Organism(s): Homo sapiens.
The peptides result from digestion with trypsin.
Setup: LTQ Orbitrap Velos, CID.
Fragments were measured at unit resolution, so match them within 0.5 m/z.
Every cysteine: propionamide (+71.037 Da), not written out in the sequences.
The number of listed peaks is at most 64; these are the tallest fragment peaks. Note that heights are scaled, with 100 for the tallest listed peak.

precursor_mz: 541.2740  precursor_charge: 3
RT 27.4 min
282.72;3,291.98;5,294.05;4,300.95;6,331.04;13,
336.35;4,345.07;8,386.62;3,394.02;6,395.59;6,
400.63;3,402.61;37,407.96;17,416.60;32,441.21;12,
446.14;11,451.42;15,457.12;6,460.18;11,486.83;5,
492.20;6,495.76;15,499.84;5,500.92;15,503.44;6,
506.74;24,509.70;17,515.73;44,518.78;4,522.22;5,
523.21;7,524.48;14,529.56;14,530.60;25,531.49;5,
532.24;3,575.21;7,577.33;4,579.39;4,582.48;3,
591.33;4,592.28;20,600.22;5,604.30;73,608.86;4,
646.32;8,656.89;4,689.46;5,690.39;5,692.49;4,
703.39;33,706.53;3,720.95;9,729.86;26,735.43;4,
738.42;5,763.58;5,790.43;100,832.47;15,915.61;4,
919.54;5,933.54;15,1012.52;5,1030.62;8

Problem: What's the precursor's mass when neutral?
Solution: 1620.800 Da, calculated as (m/z − 1.00728) × 3.

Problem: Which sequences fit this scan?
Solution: YKNWPE(+14.02)SVYFFK (confidence 90%)

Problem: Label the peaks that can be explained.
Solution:
790.43: y6
604.30: y4
515.73: y8(2+)
703.39: y5
416.60: b6(2+)
506.74: y8-H2O(2+)
592.28: b4
509.70: b8(2+)
407.96: b6-H2O(2+)
933.54: y7
832.47: b6
451.42: b7-H2O(2+)
500.92: b8-H2O(2+)
441.21: y3
460.18: b7(2+)
720.95: y11-H2O(2+)
1030.62: y8
689.46: b5
1012.52: y8-H2O
919.54: b7
738.42: b11(2+)
591.33: b9(2+)
608.86: y9(2+)

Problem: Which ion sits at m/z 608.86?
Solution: m/z 608.86 is due to y9(2+), that is, the last 9 residues (WPESVYFFK), charge 2+.

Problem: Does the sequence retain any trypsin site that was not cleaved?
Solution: The sequence shows 1: after K2.

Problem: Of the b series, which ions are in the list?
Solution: b4, b5, b6, b7, b8, b9 and b11.